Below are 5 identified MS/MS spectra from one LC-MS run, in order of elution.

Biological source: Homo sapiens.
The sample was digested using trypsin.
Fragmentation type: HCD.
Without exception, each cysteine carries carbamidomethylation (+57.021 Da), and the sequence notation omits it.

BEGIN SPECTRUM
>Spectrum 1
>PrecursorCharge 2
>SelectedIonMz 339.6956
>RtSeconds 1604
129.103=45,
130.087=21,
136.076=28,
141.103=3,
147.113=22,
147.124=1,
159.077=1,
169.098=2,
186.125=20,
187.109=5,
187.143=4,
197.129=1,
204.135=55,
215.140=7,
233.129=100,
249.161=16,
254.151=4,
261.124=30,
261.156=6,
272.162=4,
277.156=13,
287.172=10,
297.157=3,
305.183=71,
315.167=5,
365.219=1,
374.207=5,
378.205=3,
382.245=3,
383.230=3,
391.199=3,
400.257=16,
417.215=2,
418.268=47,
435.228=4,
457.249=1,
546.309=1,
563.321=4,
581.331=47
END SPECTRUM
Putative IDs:
* PYLTGK, probability 99%
Elemental formula: C32H51N7O9; Matched intensity: 95%; Protein: Beta-hexosaminidase subunit alpha (HEXA, P06865); Position in protein: 81-86
Assigned peaks:
m/z 129.103: y1-H2O
m/z 130.087: y1-NH3
m/z 136.076: imm Y
m/z 147.113: y1
m/z 159.077: internal-TG
m/z 186.125: y2-H2O
m/z 187.109: y2-NH3
m/z 187.143: internal-LT-CO
m/z 197.129: internal-LT-H2O
m/z 204.135: y2
m/z 215.140: internal-LT
m/z 233.129: a2
m/z 249.161: internal-YL-CO
m/z 254.151: internal-LTG-H2O
m/z 261.124: b2
m/z 272.162: internal-LTG
m/z 277.156: internal-YL
m/z 287.172: y3-H2O
m/z 305.183: y3
m/z 374.207: b3
m/z 378.205: internal-YLT
m/z 400.257: y4-H2O
m/z 418.268: y4
m/z 435.228: internal-YLTG
m/z 457.249: b4-H2O
m/z 563.321: y5-H2O
m/z 581.331: y5

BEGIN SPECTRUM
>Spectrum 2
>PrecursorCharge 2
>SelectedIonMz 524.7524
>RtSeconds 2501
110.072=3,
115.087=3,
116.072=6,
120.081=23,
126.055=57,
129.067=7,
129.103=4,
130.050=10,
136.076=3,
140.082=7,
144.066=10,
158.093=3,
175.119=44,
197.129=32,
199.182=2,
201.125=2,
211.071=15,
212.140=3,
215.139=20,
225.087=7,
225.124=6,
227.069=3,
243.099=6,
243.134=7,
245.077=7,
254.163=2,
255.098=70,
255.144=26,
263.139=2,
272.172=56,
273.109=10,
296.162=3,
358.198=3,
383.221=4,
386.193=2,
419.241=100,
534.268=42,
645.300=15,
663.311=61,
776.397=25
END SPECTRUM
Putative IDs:
* (ac)-TEIEDFPR, probability 99%
Elemental formula: C46H69N11O17; Matched intensity: 76%; Protein: Beta-hexosaminidase subunit alpha (HEXA, P06865); Position in protein: 159-166
Assigned peaks:
m/z 116.072: a1
m/z 120.081: imm F
m/z 144.066: b1
m/z 158.093: y1-NH3
m/z 175.119: y1
m/z 215.139: internal-EI-CO
m/z 225.124: internal-EI-H2O
m/z 227.069: internal-ED-H2O
m/z 243.134: internal-EI
m/z 245.077: internal-ED
m/z 254.163: y2-H2O
m/z 255.098: b2-H2O
m/z 255.144: y2-NH3
m/z 272.172: y2
m/z 273.109: b2
m/z 358.198: a3
m/z 386.193: b3
m/z 419.241: y3
m/z 534.268: y4
m/z 645.300: y5-H2O
m/z 663.311: y5
m/z 776.397: y6

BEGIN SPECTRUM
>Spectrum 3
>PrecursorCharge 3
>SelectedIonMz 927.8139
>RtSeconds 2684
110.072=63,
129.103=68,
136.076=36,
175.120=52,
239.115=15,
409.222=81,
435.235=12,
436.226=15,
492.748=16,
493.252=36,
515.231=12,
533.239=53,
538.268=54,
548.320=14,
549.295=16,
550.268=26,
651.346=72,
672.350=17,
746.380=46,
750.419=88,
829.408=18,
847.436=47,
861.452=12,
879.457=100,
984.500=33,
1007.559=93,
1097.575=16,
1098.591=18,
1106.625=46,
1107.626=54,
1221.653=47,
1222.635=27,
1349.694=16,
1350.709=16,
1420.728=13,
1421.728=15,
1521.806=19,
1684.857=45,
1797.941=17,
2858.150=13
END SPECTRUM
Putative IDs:
* KGSYNPVTHIYTAQDVKEVIEYAR, probability 99%
Elemental formula: C125H193N33O39; Matched intensity: 88%; Protein: Beta-hexosaminidase subunit alpha (HEXA, P06865); Position in protein: 224-247
Assigned peaks:
m/z 110.072: imm H
m/z 136.076: imm Y
m/z 175.120: y1
m/z 239.115: internal-TH
m/z 409.222: y3
m/z 435.235: internal-PVTH
m/z 436.226: b4
m/z 492.748: b9²⁺
m/z 533.239: b5-NH3
m/z 538.268: y4
m/z 548.320: internal-PVTHI
m/z 549.295: b10²⁺
m/z 550.268: b5
m/z 651.346: y5
m/z 672.350: b12-H2O²⁺
m/z 746.380: b7
m/z 750.419: y6
m/z 829.408: b8-H2O
m/z 847.436: b8
m/z 861.452: y7-H2O
m/z 879.457: y7
m/z 984.500: b9
m/z 1007.559: y8
m/z 1097.575: b10
m/z 1106.625: y9
m/z 1107.626: y9 isotope
m/z 1221.653: y10
m/z 1349.694: y11
m/z 1350.709: y11 isotope
m/z 1420.728: y12
m/z 1421.728: y12 isotope
m/z 1521.806: y13
m/z 1684.857: y14
m/z 1797.941: y15

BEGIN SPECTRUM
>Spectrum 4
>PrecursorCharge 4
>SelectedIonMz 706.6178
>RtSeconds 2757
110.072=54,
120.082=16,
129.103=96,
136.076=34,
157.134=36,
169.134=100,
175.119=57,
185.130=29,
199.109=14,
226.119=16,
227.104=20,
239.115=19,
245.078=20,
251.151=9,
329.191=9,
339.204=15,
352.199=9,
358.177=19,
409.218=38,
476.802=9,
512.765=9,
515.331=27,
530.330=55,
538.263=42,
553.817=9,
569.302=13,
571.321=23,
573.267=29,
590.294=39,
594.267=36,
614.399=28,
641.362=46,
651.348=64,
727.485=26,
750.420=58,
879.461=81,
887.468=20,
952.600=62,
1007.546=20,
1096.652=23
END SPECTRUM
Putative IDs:
* (ac)-KGSYNPVTHIYTAQDVKEVIEYAR, probability 90%
Elemental formula: C127H195N33O40; Matched intensity: 37%; Protein: Beta-hexosaminidase subunit alpha (HEXA, P06865); Position in protein: 224-247
Assigned peaks:
m/z 110.072: imm H
m/z 136.076: imm Y
m/z 175.119: y1
m/z 352.199: internal-THI
m/z 409.218: y3
m/z 538.263: y4
m/z 553.817: y9²⁺
m/z 573.267: b15³⁺
m/z 651.348: y5
m/z 750.420: y6
m/z 879.461: y7
m/z 1007.546: y8

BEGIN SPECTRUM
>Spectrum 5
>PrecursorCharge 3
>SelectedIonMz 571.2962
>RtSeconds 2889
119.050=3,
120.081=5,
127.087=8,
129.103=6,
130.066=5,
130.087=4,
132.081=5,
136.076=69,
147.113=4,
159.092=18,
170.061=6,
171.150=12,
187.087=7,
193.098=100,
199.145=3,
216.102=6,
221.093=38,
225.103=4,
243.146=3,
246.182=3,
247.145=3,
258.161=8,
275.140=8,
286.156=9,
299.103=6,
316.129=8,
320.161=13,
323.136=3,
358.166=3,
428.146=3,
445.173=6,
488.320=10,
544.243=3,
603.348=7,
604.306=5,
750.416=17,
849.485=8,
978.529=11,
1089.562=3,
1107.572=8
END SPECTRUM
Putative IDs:
* GYVVWQ(deam)EVFDNKVK, probability 99%
Elemental formula: C81H118N18O23; Matched intensity: 84%; Protein: Beta-hexosaminidase subunit alpha (HEXA, P06865); Position in protein: 369-382
Assigned peaks:
m/z 120.081: imm F
m/z 129.103: y1-H2O
m/z 130.087: y1-NH3
m/z 136.076: imm Y
m/z 147.113: y1
m/z 159.092: imm W
m/z 171.150: internal-VV-CO
m/z 193.098: a2
m/z 199.145: internal-VV
m/z 221.093: b2
m/z 243.146: internal-NK
m/z 246.182: y2
m/z 247.145: internal-VF
m/z 258.161: internal-VW-CO
m/z 286.156: internal-VW
m/z 316.129: internal-WQ(deam)
m/z 320.161: b3
m/z 445.173: internal-WQ(deam)E
m/z 488.320: y4
m/z 544.243: internal-VWQ(deam)E
m/z 603.348: y5
m/z 750.416: y6
m/z 849.485: y7
m/z 978.529: y8
m/z 1089.562: y9-H2O
m/z 1107.572: y9